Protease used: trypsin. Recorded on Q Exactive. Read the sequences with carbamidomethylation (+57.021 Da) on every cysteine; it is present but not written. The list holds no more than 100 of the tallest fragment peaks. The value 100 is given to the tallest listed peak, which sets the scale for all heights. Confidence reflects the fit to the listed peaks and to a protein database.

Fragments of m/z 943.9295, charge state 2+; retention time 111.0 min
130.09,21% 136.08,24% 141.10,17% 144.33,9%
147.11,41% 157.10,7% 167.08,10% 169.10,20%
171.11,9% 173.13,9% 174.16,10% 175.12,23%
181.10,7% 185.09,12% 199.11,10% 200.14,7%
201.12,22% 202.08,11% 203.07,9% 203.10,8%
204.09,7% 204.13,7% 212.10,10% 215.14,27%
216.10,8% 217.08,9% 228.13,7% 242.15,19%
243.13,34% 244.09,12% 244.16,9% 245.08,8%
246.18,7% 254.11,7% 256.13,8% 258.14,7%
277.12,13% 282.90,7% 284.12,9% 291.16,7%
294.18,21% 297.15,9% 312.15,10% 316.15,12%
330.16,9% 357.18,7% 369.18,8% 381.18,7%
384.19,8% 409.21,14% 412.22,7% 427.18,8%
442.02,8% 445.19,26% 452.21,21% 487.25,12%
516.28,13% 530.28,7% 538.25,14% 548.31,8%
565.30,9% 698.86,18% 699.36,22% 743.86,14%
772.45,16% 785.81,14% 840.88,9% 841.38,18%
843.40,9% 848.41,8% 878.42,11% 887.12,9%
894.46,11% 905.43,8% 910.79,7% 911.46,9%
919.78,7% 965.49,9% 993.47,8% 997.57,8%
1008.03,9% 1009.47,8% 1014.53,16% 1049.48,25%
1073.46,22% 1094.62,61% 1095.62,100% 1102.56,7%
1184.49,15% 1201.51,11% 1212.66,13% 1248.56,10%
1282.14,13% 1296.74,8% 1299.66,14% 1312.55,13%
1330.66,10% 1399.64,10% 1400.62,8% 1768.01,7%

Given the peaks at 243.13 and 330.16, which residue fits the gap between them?
The two peaks differ by 87.03; this matches serine (S), residue mass 87.03.

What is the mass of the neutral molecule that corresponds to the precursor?
1885.844 Da; that is (m/z − 1.00728) times 2.

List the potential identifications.
LESDLQQMTGM[Oxidation]VEDFK
Probability: 0.95

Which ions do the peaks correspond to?
130.09  y1-NH3
147.11  y1
215.14  a2
243.13  b2
294.18  y2
312.15  b3-H2O
316.15  int SDL
330.16  b3
357.18  int DLQ
409.21  y3
427.18  b4-H2O
445.19  b4
538.25  y4
841.38  y7
878.42  y8-CH4SO
1009.47  y9-CH4SO
1073.46  y9
1184.49  y10-NH3
1201.51  y10
1312.55  y11-NH3

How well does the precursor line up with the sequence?
The calculated value is m/z 943.9292, and the resulting error is +0.4 ppm.

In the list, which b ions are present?
b2, b3 and b4.

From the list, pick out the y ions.
y1, y2, y3, y4, y7, y9 and y10.